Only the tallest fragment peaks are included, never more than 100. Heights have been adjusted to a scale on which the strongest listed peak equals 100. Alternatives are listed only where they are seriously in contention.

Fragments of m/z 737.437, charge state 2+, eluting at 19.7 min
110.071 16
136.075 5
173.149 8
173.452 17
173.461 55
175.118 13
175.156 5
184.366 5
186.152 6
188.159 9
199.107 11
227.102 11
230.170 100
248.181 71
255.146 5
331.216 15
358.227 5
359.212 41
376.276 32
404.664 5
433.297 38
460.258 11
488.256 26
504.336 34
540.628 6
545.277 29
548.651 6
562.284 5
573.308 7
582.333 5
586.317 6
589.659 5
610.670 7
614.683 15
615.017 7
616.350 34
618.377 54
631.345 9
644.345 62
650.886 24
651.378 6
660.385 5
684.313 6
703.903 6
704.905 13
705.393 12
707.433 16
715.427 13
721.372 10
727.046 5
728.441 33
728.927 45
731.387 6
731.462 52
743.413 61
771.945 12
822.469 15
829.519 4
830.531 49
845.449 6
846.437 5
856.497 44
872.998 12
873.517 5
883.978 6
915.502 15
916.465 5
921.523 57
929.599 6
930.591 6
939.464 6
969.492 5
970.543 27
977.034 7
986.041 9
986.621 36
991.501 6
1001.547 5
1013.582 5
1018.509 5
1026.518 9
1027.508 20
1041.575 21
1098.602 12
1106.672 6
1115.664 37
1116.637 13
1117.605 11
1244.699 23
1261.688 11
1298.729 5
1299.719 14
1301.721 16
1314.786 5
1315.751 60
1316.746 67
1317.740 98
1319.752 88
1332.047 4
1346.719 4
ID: (tmt)-EEGVVINAGK(tmt), confident
PTMs: a TMT 6/10/11-plex tag on the N-terminus and a TMT 6/10/11-plex tag on K10
Chemical formula: C59[13C]8H114N14[15N]2O20
Monoisotopic mass: 1472.8604 Da
Matched intensity: 44%
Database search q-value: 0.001
Organism: Homo sapiens
Peptide ends: one end was not made by the enzyme
Annotated peaks: y1 = 376.276 | y2 = 433.297 | y3 = 504.336 | y4 = 618.377 | y5 = 731.462 | y6 = 830.531 | y7 = 929.599 | y8 = 986.621 | y9 = 1115.664 | b1 = 359.212 | b2 = 488.256 | b3 = 545.277 | b4 = 644.345 | b5 = 743.413 | b6 = 856.497 | b7 = 970.543 | b8 = 1041.575 | b9 = 1098.602 | a1 = 331.216 | a2 = 460.258 | a4 = 616.350 | a8 = 1013.582 | precursor-NH3++ = 728.927 | whole tag = 230.170

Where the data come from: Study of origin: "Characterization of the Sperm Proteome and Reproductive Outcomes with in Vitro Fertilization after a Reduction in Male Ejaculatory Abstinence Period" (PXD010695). Sample: Homo sapiens. The sample: material: sperm from semen; clinical group: normal. For digestion, trypsin was used. Run on Orbitrap Fusion, fragmented with HCD.